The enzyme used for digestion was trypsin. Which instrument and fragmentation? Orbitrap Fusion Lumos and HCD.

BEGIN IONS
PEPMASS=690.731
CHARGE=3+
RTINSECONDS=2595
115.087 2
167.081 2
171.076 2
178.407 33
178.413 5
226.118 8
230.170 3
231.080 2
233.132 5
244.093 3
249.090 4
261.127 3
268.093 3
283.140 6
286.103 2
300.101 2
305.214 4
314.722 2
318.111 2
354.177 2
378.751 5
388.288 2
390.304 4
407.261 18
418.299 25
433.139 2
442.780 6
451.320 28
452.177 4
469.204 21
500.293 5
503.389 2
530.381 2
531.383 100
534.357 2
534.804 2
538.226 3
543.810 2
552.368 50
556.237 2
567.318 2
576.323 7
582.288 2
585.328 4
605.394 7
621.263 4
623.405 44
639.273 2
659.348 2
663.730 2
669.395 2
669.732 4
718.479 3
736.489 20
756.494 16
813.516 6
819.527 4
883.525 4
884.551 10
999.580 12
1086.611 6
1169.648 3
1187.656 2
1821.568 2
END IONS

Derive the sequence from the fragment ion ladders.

The precursor ion at m/z 690.731 carries charge 3+, so its neutral mass is 2069.171 Da.

With water plus a proton (19.018) as the starting point, the y ladder from the C-terminus reads:
y1 451.320: +432.302 = K(+304.21)
y2 552.368: +101.048 = T
y3 623.405: +71.037 = A
y4 736.489: +113.084 = L/I
y5 883.525: +147.036 = M(+15.99)
End of the y ladder to MH+: 1186.65 = an open gap

The b ions, taken from the N-terminus, build up from a proton (1.007):
b1 418.299: +417.292 = L/I with the terminal +304.21
b2 531.383: +113.084 = L/I
b4 756.494: +225.111 = a mass that would fit P + Q
b5 813.516: +57.022 = G
b6 884.551: +71.035 = A
b7 999.580: +115.029 = D
b8 1086.611: +87.031 = S
b9 1187.656: +101.045 = T

What the steps support is [+304.2071]-LL<225.111>GADSTM[+15.9949]LATK[+304.2071]; they leave the rest open. L stands for leucine or isoleucine, which have the same mass.

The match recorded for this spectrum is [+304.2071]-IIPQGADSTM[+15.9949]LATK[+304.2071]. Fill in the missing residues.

- PQ: calculated 225.111, observed 225.111
Total: 2069.169 Da calculated, 2069.171 Da from the precursor.

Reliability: 99%
Fragment ions: 451.320 (y1), 552.368 (y2), 623.405 (y3), 736.489 (y4), 883.525 (y5), 418.299 (b1), 531.383 (b2), 756.494 (b4), 813.516 (b5), 884.551 (b6), 999.580 (b7), 1086.611 (b8), 1187.656 (b9), 534.357 (y2-H2O), 605.394 (y3-H2O), 718.479 (y4-H2O), 819.527 (y5-CH4SO), 1169.648 (b9-H2O), 390.304 (a1), 503.389 (a2), 669.395 (p-CH4SO 3+), 226.118 (int. PQ), 231.080 (int. TM[+15.9949]-H2O), 233.132 (int. M[+15.9949]L-CO), 244.093 (int. GAD), 249.090 (int. TM[+15.9949]), 261.127 (int. M[+15.9949]L), 283.140 (int. PQG), 354.177 (int. PQGA), 469.204 (int. PQGAD), 556.237 (int. PQGADS), 305.214 (whole tag), 669.732 (p-CH4SO 3+ iso1)